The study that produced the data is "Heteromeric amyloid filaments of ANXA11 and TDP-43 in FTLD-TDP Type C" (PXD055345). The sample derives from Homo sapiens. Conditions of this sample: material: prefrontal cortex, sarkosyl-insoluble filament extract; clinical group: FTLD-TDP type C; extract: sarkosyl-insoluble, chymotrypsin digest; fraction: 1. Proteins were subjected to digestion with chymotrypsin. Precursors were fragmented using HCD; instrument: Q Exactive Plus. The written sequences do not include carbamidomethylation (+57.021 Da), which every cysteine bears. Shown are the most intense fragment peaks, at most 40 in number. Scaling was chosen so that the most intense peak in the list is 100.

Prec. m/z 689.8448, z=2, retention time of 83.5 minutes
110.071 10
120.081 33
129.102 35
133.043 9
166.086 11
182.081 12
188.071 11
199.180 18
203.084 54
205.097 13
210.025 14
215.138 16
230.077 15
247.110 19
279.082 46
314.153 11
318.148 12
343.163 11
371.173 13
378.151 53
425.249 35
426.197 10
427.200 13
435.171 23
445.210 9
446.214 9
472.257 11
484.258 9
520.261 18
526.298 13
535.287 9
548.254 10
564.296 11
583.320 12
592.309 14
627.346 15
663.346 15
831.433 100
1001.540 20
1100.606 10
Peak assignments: 831.433: y8; 378.151: b3; 279.082: b2; 425.249: internal PAAGK; 435.171: b4; 1001.540: y10; 520.261: a5; 663.346: y6; 592.309: y5; 526.298: internal PAAGKT; 371.173: b4-CH4SO; 205.097: y1; 314.153: b3-CH4SO; 548.254: b5; 1100.606: y11; 484.258: b5-CH4SO; 535.287: y4
Putative peptide: M[+15.9949]MVGLPAAGKTTW
ID confidence: toss-up
Competing matches: MM[+15.9949]VGLPAAGKTTW, toss-up
Protein match: Heterogeneous nuclear ribonucleoprotein U-like protein 1 (HNRNPUL1, Q9BUJ2); Measured neutral mass: 1377.675 Da